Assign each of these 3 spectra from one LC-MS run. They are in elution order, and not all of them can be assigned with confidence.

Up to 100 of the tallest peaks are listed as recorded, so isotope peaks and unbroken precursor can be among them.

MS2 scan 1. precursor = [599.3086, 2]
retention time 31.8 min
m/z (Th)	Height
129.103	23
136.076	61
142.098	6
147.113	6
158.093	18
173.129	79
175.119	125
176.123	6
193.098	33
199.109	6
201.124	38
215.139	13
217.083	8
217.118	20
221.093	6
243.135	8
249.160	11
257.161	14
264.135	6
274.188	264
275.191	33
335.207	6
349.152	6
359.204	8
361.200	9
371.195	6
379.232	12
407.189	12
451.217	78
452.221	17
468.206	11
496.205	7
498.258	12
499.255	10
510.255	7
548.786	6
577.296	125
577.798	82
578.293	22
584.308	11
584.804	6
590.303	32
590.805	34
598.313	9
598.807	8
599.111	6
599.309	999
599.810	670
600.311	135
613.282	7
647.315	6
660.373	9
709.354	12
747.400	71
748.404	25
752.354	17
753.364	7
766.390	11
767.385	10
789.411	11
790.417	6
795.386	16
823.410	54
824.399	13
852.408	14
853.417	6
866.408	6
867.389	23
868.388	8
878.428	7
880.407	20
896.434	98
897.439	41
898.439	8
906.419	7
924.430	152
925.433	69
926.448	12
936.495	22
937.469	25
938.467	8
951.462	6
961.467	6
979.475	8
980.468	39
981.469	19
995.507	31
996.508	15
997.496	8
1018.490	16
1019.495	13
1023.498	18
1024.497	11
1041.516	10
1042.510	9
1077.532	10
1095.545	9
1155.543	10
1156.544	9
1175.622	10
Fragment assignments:
158.093 y1-NH3
173.129 a2
175.119 y1
176.123 y1 isotope
201.124 b2
217.083 int. SE
257.161 y2-NH3
274.188 y2
275.191 y2 isotope
451.217 b4
452.221 b4 isotope
499.255 y9++
548.786 y10++
590.303 precursor-H2O++
590.805 precursor-H2O++ isotope
599.309 precursor++
599.810 precursor++ isotope
600.311 precursor++ 2nd isotope
660.373 y6
747.400 y7
748.404 y7 isotope
795.386 b8
866.408 y8-H2O
867.389 y8-NH3
868.388 y8-NH3 isotope
896.434 a9
897.439 a9 isotope
898.439 a9 2nd isotope
906.419 b9-H2O
924.430 b9
925.433 b9 isotope
980.468 y9-NH3
981.469 y9-NH3 isotope
995.507 a10
996.508 a10 isotope
997.496 y9
1023.498 b10
1024.497 b10 isotope
Plausible peptides:
1. TVLDSGISEVR + a sodium ion in place of a proton (+21.982 Da) (site open) (0.90)
From protein: Alpha-crystallin A chain (CRYAA, P02489) | Position in protein: 55-65 | Organism: Homo sapiens

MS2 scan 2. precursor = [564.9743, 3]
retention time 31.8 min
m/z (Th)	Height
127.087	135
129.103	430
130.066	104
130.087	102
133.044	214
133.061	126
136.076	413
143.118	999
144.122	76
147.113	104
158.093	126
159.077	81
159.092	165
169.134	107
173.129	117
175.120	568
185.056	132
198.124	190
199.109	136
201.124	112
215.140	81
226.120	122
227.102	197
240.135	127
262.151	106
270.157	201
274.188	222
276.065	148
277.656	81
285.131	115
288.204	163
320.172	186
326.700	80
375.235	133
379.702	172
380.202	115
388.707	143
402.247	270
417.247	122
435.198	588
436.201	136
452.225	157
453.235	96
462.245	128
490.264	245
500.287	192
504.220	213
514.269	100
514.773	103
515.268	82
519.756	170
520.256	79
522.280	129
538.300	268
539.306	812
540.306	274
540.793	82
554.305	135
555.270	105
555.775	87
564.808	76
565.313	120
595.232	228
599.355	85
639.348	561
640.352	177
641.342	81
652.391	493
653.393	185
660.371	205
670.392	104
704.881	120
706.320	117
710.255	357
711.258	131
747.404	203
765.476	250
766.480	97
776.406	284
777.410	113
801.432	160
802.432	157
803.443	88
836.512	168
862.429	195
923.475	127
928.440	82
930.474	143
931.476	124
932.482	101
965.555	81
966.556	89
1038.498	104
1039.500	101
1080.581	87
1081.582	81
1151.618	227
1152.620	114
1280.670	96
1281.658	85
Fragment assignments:
143.118 a1
144.122 a1 isotope
158.093 y1-NH3
175.120 y1
198.124 b3-H2O++
270.157 y4++
288.204 y2
326.700 y5++
402.247 y3
522.280 y4-NH3
539.306 y4
540.306 y4 isotope
540.793 y9++
652.391 y5
653.393 y5 isotope
704.881 y12++
765.476 y6
766.480 y6 isotope
836.512 y7
928.440 b8
965.555 y8
966.556 y8 isotope
1080.581 y9
1081.582 y9 isotope
1151.618 y10
1152.620 y10 isotope
1280.670 y11
Plausible peptides:
1. (cam)-LNKEADEALLHNLR (0.90)
Modified residues: carbamidomethylation on the N-terminus | From protein: Filensin (BFSP1, Q12934) | Position in protein: 144-157 | Organism: Homo sapiens

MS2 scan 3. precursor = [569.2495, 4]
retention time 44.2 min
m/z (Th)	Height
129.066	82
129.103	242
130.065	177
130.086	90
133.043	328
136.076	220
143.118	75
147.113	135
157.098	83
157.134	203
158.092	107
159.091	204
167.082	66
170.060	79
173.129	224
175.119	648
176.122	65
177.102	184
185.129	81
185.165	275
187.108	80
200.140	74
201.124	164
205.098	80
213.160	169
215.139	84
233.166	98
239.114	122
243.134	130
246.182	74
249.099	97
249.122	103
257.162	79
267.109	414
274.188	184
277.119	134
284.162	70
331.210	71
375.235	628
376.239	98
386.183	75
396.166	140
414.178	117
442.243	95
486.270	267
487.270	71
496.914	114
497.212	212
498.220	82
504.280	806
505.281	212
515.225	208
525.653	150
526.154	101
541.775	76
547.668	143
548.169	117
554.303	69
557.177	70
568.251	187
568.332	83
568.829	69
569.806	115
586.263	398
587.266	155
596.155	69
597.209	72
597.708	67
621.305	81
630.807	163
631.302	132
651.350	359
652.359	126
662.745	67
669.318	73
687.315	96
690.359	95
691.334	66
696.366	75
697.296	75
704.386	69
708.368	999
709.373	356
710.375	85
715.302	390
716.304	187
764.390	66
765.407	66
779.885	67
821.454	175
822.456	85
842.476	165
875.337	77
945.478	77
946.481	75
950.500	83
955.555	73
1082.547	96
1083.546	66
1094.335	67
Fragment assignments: -
Plausible peptides: no peptide assigned

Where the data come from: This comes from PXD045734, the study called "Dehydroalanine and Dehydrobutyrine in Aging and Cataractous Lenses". Sample from Homo sapiens. Recorded for this sample: material: lens fiber cells; extract: urea-insoluble fraction. Digestion was done with trypsin. Mass spectrometer: Q Exactive. Fragmentation method: HCD.